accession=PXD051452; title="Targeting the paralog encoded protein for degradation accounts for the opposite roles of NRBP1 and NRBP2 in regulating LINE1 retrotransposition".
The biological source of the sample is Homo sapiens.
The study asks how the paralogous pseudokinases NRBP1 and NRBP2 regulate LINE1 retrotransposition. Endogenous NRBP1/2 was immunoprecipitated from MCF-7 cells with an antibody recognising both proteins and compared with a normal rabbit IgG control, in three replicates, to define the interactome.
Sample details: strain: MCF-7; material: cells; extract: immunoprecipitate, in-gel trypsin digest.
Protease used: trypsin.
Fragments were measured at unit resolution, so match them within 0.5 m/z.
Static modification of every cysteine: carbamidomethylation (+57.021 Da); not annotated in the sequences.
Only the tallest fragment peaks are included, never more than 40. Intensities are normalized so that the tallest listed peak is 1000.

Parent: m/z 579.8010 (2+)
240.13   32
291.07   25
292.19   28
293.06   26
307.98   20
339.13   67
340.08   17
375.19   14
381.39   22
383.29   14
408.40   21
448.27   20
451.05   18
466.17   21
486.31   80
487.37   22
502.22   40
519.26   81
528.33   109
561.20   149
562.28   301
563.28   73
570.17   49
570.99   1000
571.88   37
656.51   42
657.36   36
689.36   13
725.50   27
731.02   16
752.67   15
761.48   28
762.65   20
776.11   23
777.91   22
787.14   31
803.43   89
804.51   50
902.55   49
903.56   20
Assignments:
m/z 381.39: y3
m/z 528.33: y4
m/z 656.51: y5
m/z 803.43: y6
m/z 902.55: y7
m/z 240.13: b2-NH3
m/z 339.13: b3-NH3
m/z 486.31: b4-NH3
m/z 761.48: b6-NH3
m/z 570.99: precursor-H2O++
m/z 487.37: b4-NH3 M+1
m/z 804.51: y6 M+1
m/z 903.56: y7 M+1
Candidates:
* QQVFQFFSK (prob. 0.99)
Modifications: none
Elemental formula: C56H79N13O14
Calculated monoisotopic mass: 1157.5869 Da
Precursor error: +0.4 ppm
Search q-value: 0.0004
Organism: Homo sapiens
Residues whose order the peaks leave open: F7-K9